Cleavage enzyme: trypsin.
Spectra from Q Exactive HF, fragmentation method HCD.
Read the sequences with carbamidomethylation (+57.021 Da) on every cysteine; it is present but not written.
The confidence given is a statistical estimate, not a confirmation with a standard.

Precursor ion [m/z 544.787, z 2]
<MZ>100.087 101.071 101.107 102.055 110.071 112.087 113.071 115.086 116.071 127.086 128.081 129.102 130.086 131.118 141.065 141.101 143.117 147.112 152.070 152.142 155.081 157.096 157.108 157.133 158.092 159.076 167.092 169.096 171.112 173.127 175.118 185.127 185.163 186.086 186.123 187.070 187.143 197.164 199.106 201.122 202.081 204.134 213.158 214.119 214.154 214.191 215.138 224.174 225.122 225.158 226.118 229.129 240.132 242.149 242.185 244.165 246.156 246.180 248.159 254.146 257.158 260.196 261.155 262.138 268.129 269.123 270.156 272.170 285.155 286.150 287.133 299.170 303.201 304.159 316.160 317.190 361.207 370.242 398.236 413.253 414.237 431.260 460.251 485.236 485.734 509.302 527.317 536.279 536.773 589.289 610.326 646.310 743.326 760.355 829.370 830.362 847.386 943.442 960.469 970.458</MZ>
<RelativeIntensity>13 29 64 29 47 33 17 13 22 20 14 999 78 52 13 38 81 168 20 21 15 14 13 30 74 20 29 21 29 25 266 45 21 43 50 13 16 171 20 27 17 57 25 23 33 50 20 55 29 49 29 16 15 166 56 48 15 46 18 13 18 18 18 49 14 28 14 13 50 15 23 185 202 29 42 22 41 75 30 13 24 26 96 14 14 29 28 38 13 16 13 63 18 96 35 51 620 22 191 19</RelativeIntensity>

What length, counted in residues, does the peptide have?
The peptide has 10 residues.

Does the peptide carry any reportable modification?
No, none.

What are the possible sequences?
KISNGEGVER
Estimated probability: 99%

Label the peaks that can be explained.
a1 at 101.107, immonium E at 102.055, immonium R-NH3 at 112.087, y1-H2O at 157.108, y1-NH3 at 158.092, y1 at 175.118, a2 at 214.191, b2-H2O at 224.174, b2-NH3 at 225.158, b2 at 242.185, y2-H2O at 286.150, y2-NH3 at 287.133, y2 at 304.159, y4 at 460.251, y5 at 589.289, y6 at 646.310, y7-NH3 at 743.326, y7 at 760.355, y8-H2O at 829.370, y8-NH3 at 830.362, y8 at 847.386, y9-NH3 at 943.442, y9 at 960.469

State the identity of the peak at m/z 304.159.
The m/z 304.159 peak is y2, meaning the last 2 residues (ER), charge 1+.

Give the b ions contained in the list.
b2.

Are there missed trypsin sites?
1; cleavage was missed after K1.

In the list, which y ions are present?
y1, y2, y4, y5, y6, y7, y8 and y9.